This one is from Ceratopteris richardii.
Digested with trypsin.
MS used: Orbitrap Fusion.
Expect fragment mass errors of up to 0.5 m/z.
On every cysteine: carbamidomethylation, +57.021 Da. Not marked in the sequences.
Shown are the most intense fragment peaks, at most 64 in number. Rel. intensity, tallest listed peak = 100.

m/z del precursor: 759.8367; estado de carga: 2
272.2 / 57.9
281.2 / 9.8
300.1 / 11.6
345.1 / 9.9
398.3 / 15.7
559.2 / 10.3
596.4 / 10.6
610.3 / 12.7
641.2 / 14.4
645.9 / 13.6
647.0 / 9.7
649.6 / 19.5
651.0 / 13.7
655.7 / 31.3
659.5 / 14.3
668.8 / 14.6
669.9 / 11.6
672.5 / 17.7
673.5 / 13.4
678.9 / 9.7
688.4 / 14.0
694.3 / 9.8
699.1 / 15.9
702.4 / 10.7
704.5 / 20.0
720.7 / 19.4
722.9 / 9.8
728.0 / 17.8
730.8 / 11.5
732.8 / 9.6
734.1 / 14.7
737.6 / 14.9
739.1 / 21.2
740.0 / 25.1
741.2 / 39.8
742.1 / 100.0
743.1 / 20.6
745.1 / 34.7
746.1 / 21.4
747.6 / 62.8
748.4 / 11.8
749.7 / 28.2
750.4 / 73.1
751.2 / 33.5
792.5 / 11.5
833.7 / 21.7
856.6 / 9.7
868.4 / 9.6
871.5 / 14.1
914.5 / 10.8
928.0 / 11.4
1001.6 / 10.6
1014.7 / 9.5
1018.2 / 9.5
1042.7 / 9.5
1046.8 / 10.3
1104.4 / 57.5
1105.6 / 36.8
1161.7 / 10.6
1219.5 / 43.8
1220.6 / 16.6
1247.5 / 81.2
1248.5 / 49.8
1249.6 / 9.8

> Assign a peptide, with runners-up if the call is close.
WLDPFDWGDDPR
Confidence: confident
Alternative assignments: none found

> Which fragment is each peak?
559.2 -> y(5), 745.1 -> y(6), 1104.4 -> y(9), 1219.5 -> y(10), 610.3 -> y(10)^2+, 300.1 -> b(2), 1247.5 -> b(10), 641.2 -> b(5)-H2O, 272.2 -> y(2) or a(2), 750.4 -> parent-H2O^2+, 746.1 -> y(6) isotope, 1105.6 -> y(9) isotope, 1220.6 -> y(10) isotope, 1248.5 -> b(10) isotope

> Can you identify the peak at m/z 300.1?
That's b(2) at m/z 300.1, in other words the first 2 residues (WL), charge 1+.

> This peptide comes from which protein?
Uncharacterized protein (KP509_33G018200, A0A8T2QM49), residues 122 to 133.

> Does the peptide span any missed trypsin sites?
Count: 0.